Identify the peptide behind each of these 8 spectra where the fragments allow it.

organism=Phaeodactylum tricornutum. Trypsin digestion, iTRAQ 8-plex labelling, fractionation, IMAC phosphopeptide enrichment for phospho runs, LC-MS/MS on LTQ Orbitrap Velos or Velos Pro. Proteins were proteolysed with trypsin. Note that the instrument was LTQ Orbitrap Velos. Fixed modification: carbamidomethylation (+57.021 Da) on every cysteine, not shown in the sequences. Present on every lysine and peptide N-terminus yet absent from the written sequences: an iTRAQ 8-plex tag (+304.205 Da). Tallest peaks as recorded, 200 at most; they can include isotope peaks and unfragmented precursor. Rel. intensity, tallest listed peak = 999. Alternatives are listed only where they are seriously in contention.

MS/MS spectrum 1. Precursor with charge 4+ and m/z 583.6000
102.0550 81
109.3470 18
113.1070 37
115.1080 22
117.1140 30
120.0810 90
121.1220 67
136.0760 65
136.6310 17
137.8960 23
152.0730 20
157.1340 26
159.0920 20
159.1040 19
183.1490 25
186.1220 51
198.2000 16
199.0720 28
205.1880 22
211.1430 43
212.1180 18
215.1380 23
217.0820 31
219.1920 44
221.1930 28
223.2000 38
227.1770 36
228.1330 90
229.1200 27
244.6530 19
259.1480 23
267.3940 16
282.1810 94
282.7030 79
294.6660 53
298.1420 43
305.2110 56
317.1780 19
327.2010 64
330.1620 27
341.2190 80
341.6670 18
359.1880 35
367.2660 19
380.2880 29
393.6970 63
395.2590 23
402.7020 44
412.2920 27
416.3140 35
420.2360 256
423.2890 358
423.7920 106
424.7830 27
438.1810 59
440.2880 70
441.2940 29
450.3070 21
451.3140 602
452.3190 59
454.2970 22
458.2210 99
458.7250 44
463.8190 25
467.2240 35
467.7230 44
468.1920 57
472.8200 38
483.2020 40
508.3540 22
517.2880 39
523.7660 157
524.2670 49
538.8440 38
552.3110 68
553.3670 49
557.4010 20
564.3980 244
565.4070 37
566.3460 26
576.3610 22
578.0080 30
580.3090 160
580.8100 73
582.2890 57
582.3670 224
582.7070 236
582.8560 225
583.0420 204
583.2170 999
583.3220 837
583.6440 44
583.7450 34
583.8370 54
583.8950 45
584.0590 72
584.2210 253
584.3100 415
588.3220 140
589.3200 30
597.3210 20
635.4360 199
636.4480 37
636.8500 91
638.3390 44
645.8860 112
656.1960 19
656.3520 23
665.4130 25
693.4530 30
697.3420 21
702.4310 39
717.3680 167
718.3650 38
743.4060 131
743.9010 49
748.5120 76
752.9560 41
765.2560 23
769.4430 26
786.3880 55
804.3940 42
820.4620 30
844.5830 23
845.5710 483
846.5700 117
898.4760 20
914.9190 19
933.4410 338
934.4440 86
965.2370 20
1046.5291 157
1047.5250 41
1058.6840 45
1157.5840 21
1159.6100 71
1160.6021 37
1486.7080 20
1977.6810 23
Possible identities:
* N[Deamidated]PAESEIIINVPLAIK picked at isotope +1 [0.90]
Calculated monoisotopic mass: 2329.3718 Da
Matched intensity: 40%
Neutral mass: 2330.371 Da (M+1 peak)
Ion assignments: 102.06 immonium E | 113.11 reporter | 115.11 reporter | 117.11 reporter | 121.12 reporter | 183.15 internal PL-CO | 199.07 internal ES-H2O | 211.14 internal PL | 217.08 internal ES | 228.13 internal IN | 282.18 internal PLA | 282.70 y2 2+ | 305.21 intact tag | 327.20 internal INV | 330.16 internal SEI | 341.22 internal IIN | 420.24 b1 | 423.29 y5 2+ | 423.79 y5 2+ isotope | 451.31 y1 | 452.32 y1 isotope | 454.30 internal IIIN | 472.82 y6 2+ | 517.29 b2 | 564.40 y2 | 588.32 b3 | 589.32 b3 isotope | 635.44 y3 | 717.37 b4 | 718.37 b4 isotope | 748.51 y4 | 786.39 b5-H2O | 804.39 b5 | 845.57 y5 | 846.57 y5 isotope | 933.44 b6 | 934.44 b6 isotope | 1046.53 b7 | 1047.53 b7 isotope | 1058.68 y7 | 1159.61 b8

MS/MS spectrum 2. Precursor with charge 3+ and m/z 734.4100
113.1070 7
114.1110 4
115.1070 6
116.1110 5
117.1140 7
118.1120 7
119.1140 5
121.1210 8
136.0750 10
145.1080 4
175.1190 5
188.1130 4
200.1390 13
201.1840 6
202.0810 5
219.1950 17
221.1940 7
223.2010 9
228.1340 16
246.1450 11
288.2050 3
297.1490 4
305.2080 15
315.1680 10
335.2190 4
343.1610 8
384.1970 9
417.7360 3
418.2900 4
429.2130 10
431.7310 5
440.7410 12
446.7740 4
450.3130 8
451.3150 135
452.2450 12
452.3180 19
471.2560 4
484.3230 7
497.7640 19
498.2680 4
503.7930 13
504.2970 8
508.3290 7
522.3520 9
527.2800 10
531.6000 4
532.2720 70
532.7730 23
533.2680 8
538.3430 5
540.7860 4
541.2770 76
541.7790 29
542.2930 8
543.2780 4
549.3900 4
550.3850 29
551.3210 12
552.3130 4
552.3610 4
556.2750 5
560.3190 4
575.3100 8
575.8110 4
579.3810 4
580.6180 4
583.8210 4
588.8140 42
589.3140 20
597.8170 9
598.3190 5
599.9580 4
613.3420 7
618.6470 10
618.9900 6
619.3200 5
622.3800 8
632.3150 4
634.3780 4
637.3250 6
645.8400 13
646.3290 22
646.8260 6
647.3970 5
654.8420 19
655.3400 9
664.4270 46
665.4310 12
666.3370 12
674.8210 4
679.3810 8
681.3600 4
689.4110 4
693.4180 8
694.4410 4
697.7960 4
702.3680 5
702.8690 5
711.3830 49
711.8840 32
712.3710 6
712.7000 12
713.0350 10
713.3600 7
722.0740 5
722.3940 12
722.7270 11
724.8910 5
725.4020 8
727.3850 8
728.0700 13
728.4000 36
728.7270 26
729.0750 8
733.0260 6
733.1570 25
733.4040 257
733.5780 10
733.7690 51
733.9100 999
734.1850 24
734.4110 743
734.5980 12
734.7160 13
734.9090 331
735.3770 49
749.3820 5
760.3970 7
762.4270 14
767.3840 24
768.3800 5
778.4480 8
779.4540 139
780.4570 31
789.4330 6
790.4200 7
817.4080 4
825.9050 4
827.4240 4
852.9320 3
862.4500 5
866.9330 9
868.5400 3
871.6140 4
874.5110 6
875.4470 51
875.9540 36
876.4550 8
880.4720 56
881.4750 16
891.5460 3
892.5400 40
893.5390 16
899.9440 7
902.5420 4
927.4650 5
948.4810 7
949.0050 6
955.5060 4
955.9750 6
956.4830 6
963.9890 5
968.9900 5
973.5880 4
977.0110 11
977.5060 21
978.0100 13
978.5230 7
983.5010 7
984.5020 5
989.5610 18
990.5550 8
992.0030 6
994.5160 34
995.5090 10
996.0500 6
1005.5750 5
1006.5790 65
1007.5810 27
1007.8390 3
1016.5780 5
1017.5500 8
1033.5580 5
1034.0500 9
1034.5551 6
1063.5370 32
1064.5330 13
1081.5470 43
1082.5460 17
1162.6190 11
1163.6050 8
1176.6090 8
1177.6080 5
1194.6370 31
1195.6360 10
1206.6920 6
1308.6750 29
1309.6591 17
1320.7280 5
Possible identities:
* M[Oxidation]VDTINSLNIDNVK picked at isotope +1 [0.99]
Calculated monoisotopic mass: 2199.2030 Da
Matched intensity: 23%
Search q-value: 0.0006
Neutral mass: 2200.208 Da (M+1 peak)
Ion assignments: 113.11 reporter | 114.11 reporter | 115.11 reporter | 116.11 reporter | 117.11 reporter | 118.11 reporter | 119.11 reporter | 121.12 reporter | 200.14 internal IN-CO | 202.08 internal NS | 228.13 internal IN | 315.17 internal INS | 343.16 internal NID | 446.77 y5 2+ | 451.32 y1 | 452.25 b1 | 452.32 y1 isotope | 503.79 y6 2+ | 504.30 y6 2+ isotope | 550.39 y2 | 551.32 b2 | 647.40 y3-NH3 | 664.43 y3 | 665.43 y3 isotope | 666.34 b3 | 728.07 precursor-H2O 3+ | 728.40 precursor-NH3 3+ | 749.38 b4-H2O | 762.43 y4-NH3 | 767.38 b4 | 779.45 y4 | 780.46 y4 isotope | 862.45 b5-H2O | 880.47 b5 | 881.48 b5 isotope | 892.54 y5 | 893.54 y5 isotope | 989.56 y6-NH3 | 994.52 b6 | 1006.58 y6 | 1007.58 y6 isotope | 1017.55 b7-CH4SO | 1063.54 b7-H2O | 1064.53 b7-H2O isotope | 1081.55 b7 | 1082.55 b7 isotope | 1176.61 b8-H2O | 1177.61 b8-H2O isotope | 1194.64 b8 | 1195.64 b8 isotope | 1206.69 y8 | 1308.68 b9 | 1320.73 y9

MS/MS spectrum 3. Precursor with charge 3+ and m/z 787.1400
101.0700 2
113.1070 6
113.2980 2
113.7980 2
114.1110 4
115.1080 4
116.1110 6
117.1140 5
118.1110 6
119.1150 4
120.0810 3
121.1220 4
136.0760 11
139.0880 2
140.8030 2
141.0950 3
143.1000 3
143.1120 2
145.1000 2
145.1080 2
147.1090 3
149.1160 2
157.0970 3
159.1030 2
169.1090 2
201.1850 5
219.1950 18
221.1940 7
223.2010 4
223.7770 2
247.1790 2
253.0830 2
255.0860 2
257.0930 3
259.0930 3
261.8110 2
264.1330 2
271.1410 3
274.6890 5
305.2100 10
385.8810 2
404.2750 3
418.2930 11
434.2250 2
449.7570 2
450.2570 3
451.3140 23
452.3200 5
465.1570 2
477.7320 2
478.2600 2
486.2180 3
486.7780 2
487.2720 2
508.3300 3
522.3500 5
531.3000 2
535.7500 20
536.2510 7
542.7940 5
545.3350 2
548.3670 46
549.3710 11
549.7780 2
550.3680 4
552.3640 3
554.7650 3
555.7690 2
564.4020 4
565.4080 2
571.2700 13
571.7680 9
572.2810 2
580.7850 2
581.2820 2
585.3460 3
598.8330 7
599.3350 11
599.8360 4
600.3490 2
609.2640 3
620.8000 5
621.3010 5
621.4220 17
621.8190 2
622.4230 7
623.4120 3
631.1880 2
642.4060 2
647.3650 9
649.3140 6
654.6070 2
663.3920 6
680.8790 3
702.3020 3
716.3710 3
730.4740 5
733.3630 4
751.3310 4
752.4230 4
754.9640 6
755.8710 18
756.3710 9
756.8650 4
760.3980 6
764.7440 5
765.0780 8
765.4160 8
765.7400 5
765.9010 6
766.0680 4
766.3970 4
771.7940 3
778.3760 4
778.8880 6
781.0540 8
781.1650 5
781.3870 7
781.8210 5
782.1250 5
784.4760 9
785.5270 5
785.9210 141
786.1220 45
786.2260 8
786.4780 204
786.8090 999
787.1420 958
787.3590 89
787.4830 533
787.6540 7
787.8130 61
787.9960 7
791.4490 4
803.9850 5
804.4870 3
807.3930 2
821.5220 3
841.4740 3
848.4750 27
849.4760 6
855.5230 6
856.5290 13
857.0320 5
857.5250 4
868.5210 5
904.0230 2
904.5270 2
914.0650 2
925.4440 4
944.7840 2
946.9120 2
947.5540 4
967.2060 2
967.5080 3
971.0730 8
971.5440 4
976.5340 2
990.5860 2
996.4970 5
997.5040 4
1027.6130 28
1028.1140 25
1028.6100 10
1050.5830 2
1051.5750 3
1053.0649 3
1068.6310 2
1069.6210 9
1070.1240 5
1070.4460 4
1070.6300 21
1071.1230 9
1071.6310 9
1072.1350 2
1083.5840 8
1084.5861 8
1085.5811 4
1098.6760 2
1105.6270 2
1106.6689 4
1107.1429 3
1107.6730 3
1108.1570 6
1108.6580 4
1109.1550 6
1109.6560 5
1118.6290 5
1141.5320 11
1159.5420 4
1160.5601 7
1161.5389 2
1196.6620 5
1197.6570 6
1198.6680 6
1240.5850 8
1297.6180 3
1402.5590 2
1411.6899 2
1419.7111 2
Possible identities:
* LNDAPFLKVEATK picked at isotope +1 [0.35]
Neutral mass: 2358.398 Da (M+1 peak)
Ion assignments: 113.11 reporter | 114.11 reporter | 115.11 reporter | 116.11 reporter | 117.11 reporter | 118.11 reporter | 119.12 reporter | 121.12 reporter | 305.21 intact tag | 418.29 b1 | 451.31 y1 | 452.32 y1 isotope | 552.36 y2 | 623.41 y3 | 642.41 y6 2+ | 647.37 b3 | 786.81 precursor 3+ | 787.14 precursor 3+ isotope | 787.48 precursor 3+ 2nd isotope | 787.81 precursor 3+ 3rd isotope | 803.99 b9 2+ | 804.49 b9 2+ isotope | 856.53 y10 2+ | 857.03 y10 2+ isotope | 868.52 b10 2+ | 904.02 b11 2+ | 904.53 b11 2+ isotope | 971.07 y12 2+

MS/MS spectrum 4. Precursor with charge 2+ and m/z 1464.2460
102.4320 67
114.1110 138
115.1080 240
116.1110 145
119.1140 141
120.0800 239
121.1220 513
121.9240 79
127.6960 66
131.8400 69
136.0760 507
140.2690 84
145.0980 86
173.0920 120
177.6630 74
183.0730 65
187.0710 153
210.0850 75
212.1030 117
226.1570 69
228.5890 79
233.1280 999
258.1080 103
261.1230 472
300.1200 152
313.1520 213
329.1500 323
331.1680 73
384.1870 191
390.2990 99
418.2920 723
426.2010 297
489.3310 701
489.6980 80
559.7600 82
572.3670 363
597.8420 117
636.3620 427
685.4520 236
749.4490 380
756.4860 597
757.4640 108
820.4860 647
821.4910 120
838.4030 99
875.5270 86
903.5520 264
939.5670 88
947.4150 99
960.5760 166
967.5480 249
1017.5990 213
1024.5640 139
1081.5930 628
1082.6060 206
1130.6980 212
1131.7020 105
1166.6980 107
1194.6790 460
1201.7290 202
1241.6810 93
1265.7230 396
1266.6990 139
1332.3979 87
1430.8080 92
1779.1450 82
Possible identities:
* LAM[Oxidation]LAFGGIATQTALGEATQSFPYF picked at isotope +2 [0.50]
* LAM[Oxidation]LAFGGIATQTALGEATQ[Deamidated]SFPYF picked at isotope +1 [0.25]
* LAM[Oxidation]LAFGGIATQ[Deamidated]TALGEATQSFPYF picked at isotope +1 [0.20]
Either deamidation, or the instrument picked a heavier isotope.
Neutral mass: 2926.477 Da (M+2 peak)
Ion assignments (best match): 114.11 reporter | 115.11 reporter | 116.11 reporter | 119.11 reporter | 121.12 reporter | 136.08 immonium Y | 145.10 internal AT-CO | 173.09 internal AT | 187.07 internal GE | 258.11 internal GEA | 261.12 internal M[Oxidation]L | 329.15 y2 | 390.30 a1 | 418.29 b1 | 426.20 y3 | 489.33 b2 | 572.37 b3-CH4SO | 636.36 b3 | 685.45 b4-CH4SO | 749.45 b4 | 756.49 b5-CH4SO | 820.49 b5 | 821.49 b5 isotope | 903.55 b6-CH4SO | 960.58 b7-CH4SO | 967.55 b6 | 1017.60 b8-CH4SO | 1024.56 b7 | 1081.59 b8 | 1082.61 b8 isotope | 1194.68 b9 | 1265.72 b10

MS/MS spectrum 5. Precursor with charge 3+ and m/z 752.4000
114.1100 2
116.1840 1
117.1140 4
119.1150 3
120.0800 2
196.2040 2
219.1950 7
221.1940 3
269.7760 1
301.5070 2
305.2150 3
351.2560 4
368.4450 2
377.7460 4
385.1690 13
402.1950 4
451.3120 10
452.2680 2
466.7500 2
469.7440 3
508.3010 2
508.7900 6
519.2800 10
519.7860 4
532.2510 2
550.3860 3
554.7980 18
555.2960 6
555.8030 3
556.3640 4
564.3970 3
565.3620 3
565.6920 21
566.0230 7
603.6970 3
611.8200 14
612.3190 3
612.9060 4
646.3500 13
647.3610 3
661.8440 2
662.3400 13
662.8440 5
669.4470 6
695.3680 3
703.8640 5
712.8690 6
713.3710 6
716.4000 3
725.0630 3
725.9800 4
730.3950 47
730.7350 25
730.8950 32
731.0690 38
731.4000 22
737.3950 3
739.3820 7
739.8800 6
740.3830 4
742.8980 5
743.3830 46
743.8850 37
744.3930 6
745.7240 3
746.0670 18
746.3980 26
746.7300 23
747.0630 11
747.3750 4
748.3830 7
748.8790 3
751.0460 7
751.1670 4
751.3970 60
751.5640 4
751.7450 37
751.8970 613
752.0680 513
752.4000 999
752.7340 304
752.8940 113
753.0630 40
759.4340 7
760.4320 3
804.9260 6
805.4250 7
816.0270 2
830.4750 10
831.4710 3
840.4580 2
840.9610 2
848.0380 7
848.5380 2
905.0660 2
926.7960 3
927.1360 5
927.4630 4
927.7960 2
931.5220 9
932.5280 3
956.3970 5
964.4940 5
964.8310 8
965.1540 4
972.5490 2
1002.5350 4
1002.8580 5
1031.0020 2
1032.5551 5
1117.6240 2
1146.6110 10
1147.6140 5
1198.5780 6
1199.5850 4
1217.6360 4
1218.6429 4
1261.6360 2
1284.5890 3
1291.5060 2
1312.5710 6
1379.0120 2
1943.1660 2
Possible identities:
* RAVCM[Oxidation]VANTTAIAEALSR picked at isotope +1 [0.99]
Calculated monoisotopic mass: 2253.1876 Da
Matched intensity: 64%
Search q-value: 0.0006
Neutral mass: 2254.178 Da (M+1 peak)
Ion assignments: 114.11 reporter | 117.11 reporter | 119.12 reporter | 469.74 b5 2+ | 519.28 b6 2+ | 519.79 b6 2+ isotope | 554.80 b7 2+ | 555.30 b7 2+ isotope | 555.80 b7 2+ 2nd isotope | 611.82 b8 2+ | 612.32 b8 2+ isotope | 646.35 y6 | 662.34 b9 2+ | 662.84 b9 2+ isotope | 703.86 b10-H2O 2+ | 712.87 b10 2+ | 713.37 b10 2+ isotope | 730.74 precursor-CH4SO 3+ | 731.07 precursor-CH4SO 3+ isotope | 731.40 precursor-CH4SO 3+ 2nd isotope | 739.38 b11-H2O 2+ | 739.88 b11-H2O 2+ isotope | 740.38 b11-H2O 2+ 2nd isotope | 746.07 precursor-H2O 3+ | 746.40 precursor-H2O 3+ isotope | 746.73 precursor-H2O 3+ 2nd isotope | 747.06 precursor-H2O 3+ 3rd isotope | 748.38 b11 2+ | 748.88 b11 2+ isotope | 752.07 precursor 3+ | 752.40 precursor 3+ isotope | 752.73 precursor 3+ 2nd isotope | 753.06 precursor 3+ 3rd isotope | 759.43 y7 | 760.43 y7 isotope | 804.93 b12 2+ | 805.43 b12 2+ isotope | 830.48 y8 | 831.47 y8 isotope | 840.46 b13 2+ | 840.96 b13 2+ isotope | 931.52 y9 | 932.53 y9 isotope | 1032.56 y10 | 1146.61 y11 | 1147.61 y11 isotope | 1217.64 y12 | 1218.64 y12 isotope

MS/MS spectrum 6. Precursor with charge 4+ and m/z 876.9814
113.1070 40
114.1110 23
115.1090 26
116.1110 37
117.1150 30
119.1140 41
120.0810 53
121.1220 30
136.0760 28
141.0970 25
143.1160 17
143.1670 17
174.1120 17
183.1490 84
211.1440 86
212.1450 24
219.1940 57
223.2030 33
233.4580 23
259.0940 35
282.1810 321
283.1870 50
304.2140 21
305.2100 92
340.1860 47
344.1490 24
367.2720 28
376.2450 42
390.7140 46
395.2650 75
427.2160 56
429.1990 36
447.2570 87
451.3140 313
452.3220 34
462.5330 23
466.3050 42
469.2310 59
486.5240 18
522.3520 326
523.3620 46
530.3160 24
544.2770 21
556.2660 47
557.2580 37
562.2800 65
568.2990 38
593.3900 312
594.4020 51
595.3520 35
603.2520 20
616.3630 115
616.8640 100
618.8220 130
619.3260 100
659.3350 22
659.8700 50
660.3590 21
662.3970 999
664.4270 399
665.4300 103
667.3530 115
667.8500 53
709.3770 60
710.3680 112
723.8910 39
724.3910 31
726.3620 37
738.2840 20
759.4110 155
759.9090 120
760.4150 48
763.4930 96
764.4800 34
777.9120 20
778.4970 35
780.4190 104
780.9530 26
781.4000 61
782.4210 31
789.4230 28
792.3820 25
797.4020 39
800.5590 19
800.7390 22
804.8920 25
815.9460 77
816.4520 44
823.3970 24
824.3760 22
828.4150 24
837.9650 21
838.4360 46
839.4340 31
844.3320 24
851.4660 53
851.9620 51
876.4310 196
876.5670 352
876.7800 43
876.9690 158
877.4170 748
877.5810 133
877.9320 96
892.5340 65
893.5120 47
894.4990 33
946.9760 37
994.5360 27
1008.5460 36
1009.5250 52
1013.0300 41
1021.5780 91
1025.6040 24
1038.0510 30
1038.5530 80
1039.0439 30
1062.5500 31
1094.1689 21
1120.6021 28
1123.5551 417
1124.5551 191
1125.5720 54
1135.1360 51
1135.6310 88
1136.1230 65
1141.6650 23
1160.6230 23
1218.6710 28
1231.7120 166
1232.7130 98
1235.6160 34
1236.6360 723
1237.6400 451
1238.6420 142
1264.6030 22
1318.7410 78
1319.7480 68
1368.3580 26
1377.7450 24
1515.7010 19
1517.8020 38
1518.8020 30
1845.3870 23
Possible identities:
* AFADALDDIPLALAEN[Deamidated]AGLSPIEEVAAAK [0.60]
* AFADALDDIPLALAENAGLSPIEEVAAAK picked at isotope +1 [0.35]
Either deamidation, or the instrument picked a heavier isotope.
Neutral mass: 3503.896 Da
Ion assignments (best match): 113.11 reporter | 114.11 reporter | 115.11 reporter | 116.11 reporter | 117.12 reporter | 119.11 reporter | 121.12 reporter | 183.15 internal IP-CO | 211.14 internal IP | 212.15 internal IP isotope | 282.18 internal PLA | 283.19 internal PLA isotope | 305.21 intact tag | 340.19 internal PIE | 376.25 b1 | 395.27 internal IPLA | 427.22 internal SPIE | 429.20 internal LAEN[Deamidated] | 451.31 y1 | 522.35 y2 | 593.39 y3 | 616.36 y9 2+ | 616.86 y9 2+ isotope | 659.87 y10 2+ | 664.43 y4 | 665.43 y4 isotope | 709.38 b4 | 763.49 y5 | 780.42 b5 | 837.97 y14 2+ | 876.97 precursor 4+ | 892.53 y6 | 893.51 b6 | 994.54 y17 2+ | 1008.55 b7 | 1021.58 y7 | 1123.56 b8 | 1124.56 b8 isotope | 1135.14 y20 2+ | 1135.63 y20 2+ isotope | 1136.12 y20 2+ 2nd isotope | 1231.71 y9 | 1232.71 y9 isotope | 1236.64 b9 | 1237.64 b9 isotope | 1238.64 b9 2nd isotope | 1318.74 y10 | 1319.75 y10 isotope | 1517.80 b12 | 1518.80 b12 isotope

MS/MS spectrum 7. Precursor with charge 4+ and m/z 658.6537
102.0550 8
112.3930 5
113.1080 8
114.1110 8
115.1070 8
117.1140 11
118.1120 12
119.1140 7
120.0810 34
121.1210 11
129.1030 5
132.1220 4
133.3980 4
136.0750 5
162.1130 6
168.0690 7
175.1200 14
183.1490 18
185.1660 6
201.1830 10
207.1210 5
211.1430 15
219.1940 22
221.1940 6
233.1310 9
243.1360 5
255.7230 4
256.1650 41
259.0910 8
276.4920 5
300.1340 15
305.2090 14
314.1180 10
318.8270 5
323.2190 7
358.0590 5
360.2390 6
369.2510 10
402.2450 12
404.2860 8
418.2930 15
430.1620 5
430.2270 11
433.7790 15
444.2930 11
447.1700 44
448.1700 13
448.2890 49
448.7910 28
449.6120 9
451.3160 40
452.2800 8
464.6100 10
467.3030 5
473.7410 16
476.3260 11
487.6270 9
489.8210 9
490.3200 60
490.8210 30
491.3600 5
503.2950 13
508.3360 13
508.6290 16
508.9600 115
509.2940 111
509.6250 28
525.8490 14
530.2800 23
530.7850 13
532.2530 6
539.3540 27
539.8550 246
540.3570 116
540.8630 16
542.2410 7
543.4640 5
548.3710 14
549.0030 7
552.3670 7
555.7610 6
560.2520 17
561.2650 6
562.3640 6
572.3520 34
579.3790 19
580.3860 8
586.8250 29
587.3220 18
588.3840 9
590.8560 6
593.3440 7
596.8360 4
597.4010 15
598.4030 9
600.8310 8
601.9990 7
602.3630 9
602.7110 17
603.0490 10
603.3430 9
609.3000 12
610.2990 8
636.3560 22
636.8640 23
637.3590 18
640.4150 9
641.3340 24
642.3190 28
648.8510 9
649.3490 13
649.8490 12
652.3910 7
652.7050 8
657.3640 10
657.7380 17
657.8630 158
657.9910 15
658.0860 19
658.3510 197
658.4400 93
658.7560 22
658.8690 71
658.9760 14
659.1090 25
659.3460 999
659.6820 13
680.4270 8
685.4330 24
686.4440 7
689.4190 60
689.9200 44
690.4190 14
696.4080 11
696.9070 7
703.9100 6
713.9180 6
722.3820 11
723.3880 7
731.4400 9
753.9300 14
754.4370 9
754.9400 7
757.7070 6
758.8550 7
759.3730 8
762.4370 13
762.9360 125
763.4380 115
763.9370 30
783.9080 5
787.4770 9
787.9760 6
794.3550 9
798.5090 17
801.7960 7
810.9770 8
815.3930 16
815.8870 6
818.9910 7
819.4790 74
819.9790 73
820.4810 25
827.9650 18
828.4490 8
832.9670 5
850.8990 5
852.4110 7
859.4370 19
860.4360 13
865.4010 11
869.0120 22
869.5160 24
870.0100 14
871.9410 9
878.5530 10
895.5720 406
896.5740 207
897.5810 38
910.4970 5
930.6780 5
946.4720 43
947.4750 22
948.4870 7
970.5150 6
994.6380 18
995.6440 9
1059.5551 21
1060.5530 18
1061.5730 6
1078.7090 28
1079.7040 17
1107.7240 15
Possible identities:
* EKIVPW[Oxidation]M[Oxidation]IVPLIQGVLR [0.70]
Neutral mass: 2630.586 Da
Ion assignments: 102.06 immonium E | 113.11 reporter | 114.11 reporter | 115.11 reporter | 117.11 reporter | 118.11 reporter | 119.11 reporter | 121.12 reporter | 175.12 y1 | 183.15 internal PL-CO | 211.14 internal PL | 300.13 internal PW[Oxidation] | 433.78 b2 2+ | 444.29 y4 | 447.17 internal PW[Oxidation]M[Oxidation] | 448.17 internal PW[Oxidation]M[Oxidation] isotope | 448.29 y8 2+ | 448.79 y8 2+ isotope | 490.32 b3 2+ | 490.82 b3 2+ isotope | 539.86 b4 2+ | 540.36 b4 2+ isotope | 540.86 b4 2+ 2nd isotope | 560.25 internal PW[Oxidation]M[Oxidation]I | 572.35 y5 | 579.38 b5-H2O 2+ | 588.38 b5 2+ | 685.43 y6 | 689.42 b6 2+ | 689.92 b6 2+ isotope | 690.42 b6 2+ 2nd isotope | 753.93 b7-H2O 2+ | 754.44 b7-H2O 2+ isotope | 754.94 b7-H2O 2+ 2nd isotope | 762.94 b7 2+ | 763.44 b7 2+ isotope | 763.94 b7 2+ 2nd isotope | 798.51 y7 | 810.98 b8-NH3 2+ | 819.48 b8 2+ | 819.98 b8 2+ isotope | 820.48 b8 2+ 2nd isotope | 869.01 b9 2+ | 869.52 b9 2+ isotope | 870.01 b9 2+ 2nd isotope | 878.55 y8-NH3 | 895.57 y8 | 896.57 y8 isotope | 897.58 y8 2nd isotope | 994.64 y9 | 995.64 y9 isotope | 1078.71 b4 | 1079.70 b4 isotope | 1107.72 y10

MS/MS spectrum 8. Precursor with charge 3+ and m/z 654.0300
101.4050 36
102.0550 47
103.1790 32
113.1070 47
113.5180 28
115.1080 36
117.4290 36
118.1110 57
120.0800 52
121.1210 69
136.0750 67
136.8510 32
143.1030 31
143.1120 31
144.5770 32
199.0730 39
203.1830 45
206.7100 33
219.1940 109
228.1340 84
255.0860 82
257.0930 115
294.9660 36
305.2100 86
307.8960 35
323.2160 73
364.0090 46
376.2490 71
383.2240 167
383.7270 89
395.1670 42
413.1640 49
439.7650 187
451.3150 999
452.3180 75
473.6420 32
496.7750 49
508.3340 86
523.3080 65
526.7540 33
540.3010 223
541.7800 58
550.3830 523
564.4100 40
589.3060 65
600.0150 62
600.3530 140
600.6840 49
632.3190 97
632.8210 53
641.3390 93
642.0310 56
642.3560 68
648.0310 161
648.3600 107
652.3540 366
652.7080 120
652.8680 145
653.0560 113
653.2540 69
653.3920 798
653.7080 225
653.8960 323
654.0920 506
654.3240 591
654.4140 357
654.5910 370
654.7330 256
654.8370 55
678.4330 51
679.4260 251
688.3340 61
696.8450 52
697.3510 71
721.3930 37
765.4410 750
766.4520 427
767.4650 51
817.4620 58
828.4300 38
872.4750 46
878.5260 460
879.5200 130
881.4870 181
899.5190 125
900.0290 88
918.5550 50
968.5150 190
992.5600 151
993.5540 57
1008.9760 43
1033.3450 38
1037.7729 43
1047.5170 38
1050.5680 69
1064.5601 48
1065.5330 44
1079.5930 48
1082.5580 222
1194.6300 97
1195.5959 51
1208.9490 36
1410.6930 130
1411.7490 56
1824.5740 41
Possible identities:
* AFEILNSDSQ[Deamidated]VK [0.99]
Calculated monoisotopic mass: 1959.0774 Da
Mass error: -4.7 ppm
Matched intensity: 39%
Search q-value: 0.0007
Neutral mass: 1959.068 Da
Ion assignments: 102.06 immonium E | 113.11 reporter | 115.11 reporter | 118.11 reporter | 121.12 reporter | 228.13 internal LN | 305.21 intact tag | 376.25 b1 | 451.32 y1 | 452.32 y1 isotope | 523.31 b2 | 541.78 y7 2+ | 550.38 y2 | 648.03 precursor-H2O 3+ | 648.36 precursor-H2O 3+ isotope | 652.35 b3 | 679.43 y3 | 765.44 b4 | 878.53 b5 | 881.49 y5 | 968.52 y6 | 992.56 b6 | 1064.56 y7-H2O | 1065.53 y7-NH3 | 1079.59 b7 | 1082.56 y7 | 1194.63 b8 | 1410.69 b10